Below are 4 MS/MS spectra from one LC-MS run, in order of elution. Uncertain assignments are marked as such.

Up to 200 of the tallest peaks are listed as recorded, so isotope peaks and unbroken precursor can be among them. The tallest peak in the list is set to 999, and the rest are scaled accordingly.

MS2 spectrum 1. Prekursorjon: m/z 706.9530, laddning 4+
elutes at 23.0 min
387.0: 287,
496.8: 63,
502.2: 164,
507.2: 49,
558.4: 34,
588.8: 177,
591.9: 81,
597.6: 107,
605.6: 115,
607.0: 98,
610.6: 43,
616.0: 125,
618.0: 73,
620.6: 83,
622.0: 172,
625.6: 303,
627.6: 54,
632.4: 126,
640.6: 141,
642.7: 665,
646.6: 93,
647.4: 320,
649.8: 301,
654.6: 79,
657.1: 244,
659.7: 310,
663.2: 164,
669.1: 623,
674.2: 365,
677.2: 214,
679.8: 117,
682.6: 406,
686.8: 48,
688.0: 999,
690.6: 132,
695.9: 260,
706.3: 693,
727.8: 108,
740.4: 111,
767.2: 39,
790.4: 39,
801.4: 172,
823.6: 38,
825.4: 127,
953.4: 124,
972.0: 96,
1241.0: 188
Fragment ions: no ion series assigned
First choice: not identified

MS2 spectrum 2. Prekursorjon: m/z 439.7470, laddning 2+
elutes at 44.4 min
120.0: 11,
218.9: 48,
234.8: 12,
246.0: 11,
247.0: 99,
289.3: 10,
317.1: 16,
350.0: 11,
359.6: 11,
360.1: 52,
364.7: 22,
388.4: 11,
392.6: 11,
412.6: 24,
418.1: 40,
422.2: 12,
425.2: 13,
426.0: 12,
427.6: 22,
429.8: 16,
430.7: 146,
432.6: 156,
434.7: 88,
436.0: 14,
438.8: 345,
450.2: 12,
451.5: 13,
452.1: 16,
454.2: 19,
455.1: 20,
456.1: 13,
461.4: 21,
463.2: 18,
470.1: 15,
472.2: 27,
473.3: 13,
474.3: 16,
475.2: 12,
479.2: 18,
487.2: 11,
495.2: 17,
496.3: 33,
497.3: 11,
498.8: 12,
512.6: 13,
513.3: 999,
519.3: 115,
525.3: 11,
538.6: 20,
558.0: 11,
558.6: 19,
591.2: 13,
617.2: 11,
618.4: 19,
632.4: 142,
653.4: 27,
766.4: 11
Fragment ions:
418.1 → y3 +ENR
519.3 → y4 +T
632.4 → y5 +L
247.0 → b2 +VF
360.1 → b3 +L
461.4 → b4 +T
430.7 → prec-H2O++
First choice: VFLTENR [45%]

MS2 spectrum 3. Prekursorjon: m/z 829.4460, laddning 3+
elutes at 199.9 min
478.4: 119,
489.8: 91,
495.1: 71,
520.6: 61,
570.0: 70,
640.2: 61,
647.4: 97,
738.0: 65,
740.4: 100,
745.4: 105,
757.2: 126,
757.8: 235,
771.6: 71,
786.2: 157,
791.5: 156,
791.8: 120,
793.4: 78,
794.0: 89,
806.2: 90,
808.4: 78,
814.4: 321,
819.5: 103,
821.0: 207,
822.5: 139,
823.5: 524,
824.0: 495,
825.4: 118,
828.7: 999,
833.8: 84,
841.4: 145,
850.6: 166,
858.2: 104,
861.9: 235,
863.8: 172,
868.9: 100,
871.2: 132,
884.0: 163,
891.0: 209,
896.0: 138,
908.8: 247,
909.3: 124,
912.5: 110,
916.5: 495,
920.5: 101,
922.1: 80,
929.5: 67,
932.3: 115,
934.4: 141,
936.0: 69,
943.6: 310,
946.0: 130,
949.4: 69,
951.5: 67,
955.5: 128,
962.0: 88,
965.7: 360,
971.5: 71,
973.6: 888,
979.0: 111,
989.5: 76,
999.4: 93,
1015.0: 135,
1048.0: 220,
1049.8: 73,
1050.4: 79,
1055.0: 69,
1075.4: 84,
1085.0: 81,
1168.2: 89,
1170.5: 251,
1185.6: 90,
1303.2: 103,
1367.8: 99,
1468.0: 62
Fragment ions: no ion series assigned
First choice: no peptide assigned

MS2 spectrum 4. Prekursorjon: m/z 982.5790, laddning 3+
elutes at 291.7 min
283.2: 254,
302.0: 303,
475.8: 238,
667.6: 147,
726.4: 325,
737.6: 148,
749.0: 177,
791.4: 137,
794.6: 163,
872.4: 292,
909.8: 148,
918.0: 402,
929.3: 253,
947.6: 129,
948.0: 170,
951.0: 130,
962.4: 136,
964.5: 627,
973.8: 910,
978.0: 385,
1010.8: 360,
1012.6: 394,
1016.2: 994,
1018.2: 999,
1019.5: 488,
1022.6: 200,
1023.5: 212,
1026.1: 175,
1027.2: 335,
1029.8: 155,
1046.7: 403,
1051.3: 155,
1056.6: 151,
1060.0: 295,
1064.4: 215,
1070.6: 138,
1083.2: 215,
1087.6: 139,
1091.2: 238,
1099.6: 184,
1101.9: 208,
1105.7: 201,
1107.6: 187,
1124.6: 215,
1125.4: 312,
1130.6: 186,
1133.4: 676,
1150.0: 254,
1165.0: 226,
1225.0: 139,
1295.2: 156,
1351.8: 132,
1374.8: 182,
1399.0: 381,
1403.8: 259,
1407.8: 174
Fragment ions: no ion series assigned
First choice: unknown

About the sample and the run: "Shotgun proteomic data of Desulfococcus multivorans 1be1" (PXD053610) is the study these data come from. The origin of the sample is Desulfococcus multivorans DSM 2059. Proteogenomic study of how Desulfobacteraceae sulfate-reducing bacteria achieve nutritional versatility. Desulfococcus multivorans 1be1 was grown on many single substrates (17 conditions), and whole-cell soluble proteomes from three biological replicates per substrate were profiled by shotgun LC-MS/MS to find substrate-specific and constitutive proteins. Experimental condition: strain: 1be1 (DSM 2059); material: cells; extract: whole-cell lysate, tryptic digest (soluble proteins, shotgun). The peptides come from proteins digested with trypsin. The mass spectrometer used for acquisition was Bruker Daltonics amaZon series. Low-resolution MS/MS; allow 0.5 m/z on fragment masses.